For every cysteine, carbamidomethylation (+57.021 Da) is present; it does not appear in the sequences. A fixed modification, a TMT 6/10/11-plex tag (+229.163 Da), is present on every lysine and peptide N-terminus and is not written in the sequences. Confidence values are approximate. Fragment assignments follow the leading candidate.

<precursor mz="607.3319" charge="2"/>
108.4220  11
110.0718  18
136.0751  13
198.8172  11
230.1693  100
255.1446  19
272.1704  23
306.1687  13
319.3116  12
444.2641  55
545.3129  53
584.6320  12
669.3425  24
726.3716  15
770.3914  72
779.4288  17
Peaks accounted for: H immonium (110.07) | Y immonium (136.08) | cleaved tag (230.17) | y2-NH3 (255.14) | y2 (272.17) | b2 (444.26) | b3 (545.31) | y5 (669.34) | y6 (770.39) | b5 (779.43)
Candidate: VDTPHYPR
P(correct): 95%
PTMs: only the fixed ones; Monoisotopic mass: 1212.6454 Da; Precursor mass error: +3.2 ppm; Matched intensity: 84%; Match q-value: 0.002; From protein: Protein kinase C delta type (PRKCD, Q05655); Position in protein: 562-569; Taxon: Homo sapiens; Order not shown by the fragments: V1-D2, P4-H5, P7-R8

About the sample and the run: The sample was prepared from Homo sapiens. Conditions of this sample: material: lysate mix of HEK293, K-562, HepG2 cells and placenta; method: kinobeads pull-down, TMT labelled. Peptides were generated by digestion with trypsin.